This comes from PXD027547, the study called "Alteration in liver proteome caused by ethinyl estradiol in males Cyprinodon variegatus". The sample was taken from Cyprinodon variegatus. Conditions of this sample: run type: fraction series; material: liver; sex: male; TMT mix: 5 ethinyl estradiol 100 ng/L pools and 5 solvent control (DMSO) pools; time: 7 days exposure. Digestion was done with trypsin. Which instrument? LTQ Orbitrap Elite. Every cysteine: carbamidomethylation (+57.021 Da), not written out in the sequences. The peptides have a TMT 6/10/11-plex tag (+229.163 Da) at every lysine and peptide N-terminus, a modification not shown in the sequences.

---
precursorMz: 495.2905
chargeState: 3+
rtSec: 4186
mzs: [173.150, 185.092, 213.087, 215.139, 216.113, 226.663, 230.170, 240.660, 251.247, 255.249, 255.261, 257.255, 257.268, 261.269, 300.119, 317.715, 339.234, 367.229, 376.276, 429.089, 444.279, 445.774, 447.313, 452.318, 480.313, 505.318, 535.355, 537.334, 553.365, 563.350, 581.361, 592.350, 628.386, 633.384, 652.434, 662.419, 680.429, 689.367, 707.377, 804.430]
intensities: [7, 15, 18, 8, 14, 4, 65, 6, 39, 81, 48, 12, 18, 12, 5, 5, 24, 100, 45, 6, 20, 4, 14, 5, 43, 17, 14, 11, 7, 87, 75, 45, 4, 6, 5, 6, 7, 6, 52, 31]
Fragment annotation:
- b1, 367.229
- b3-H2O, 563.350
- b3, 581.361
- intact tag, 230.170
- y4, 707.377
- y3, 592.350
- y1, 376.276
- b2, 480.313
- y5, 804.430
- a1, 339.234
- int(PD), 213.087
- y2, 505.318
- int(PD-CO), 185.092
- int(LT), 215.139
- b4, 680.429
- a3, 553.365
- b2++, 240.660
- b4-H2O, 662.419
- y4-H2O, 689.367
- a4, 652.434
- int(PDS), 300.119
- a2, 452.318
ID: HLTVPDSEK
Reliability: 99%
Alternative assignments: none
Mass error: +3.3 ppm
Explained intensity: 68%
Bond coverage: 8 of 8
Protein match: Serotransferrin (A0A3Q2DRA0)
Location: 219-227
Neutral mass: 1482.850 Da
Residues the ladder does not order: none